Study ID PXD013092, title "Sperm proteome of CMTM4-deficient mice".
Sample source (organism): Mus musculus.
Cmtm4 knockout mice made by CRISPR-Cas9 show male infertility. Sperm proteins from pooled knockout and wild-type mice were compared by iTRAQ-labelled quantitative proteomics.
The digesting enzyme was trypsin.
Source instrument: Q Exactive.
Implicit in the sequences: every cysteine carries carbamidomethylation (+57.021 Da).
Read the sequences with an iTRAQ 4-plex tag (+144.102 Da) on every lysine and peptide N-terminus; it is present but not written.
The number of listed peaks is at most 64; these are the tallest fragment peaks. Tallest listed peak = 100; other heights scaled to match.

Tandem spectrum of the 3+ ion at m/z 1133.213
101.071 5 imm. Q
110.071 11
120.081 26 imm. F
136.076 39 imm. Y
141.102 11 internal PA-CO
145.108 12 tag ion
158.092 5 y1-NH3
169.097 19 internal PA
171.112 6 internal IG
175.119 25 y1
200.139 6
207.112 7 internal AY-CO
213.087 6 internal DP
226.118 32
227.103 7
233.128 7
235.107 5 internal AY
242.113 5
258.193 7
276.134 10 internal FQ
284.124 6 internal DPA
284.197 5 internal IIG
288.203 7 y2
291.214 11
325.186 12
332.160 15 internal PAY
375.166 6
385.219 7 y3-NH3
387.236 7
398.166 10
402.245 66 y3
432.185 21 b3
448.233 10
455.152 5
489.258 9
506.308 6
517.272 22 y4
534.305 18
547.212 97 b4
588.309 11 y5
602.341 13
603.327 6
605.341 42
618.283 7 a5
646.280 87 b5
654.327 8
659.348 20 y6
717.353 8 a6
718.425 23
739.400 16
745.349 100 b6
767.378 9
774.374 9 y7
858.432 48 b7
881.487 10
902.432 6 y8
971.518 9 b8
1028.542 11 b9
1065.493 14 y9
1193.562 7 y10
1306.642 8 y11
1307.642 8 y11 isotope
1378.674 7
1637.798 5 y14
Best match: DGDDVVIIGLFQGDGDPAYLQYQDAAN[Deamidated]NLR
P(correct): 98%
Mods: deamidation on N27
Chemical formula: C146[13C]3H225N38[15N]O52
Calculated mass: 3396.6232 Da
Explained intensity: 72%
Bonds covered: 19 of 29
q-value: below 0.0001
From protein: Protein disulfide-isomerase A4 (Pdia4, P08003)
Organism: Mus musculus
Observed mass: 3396.617 Da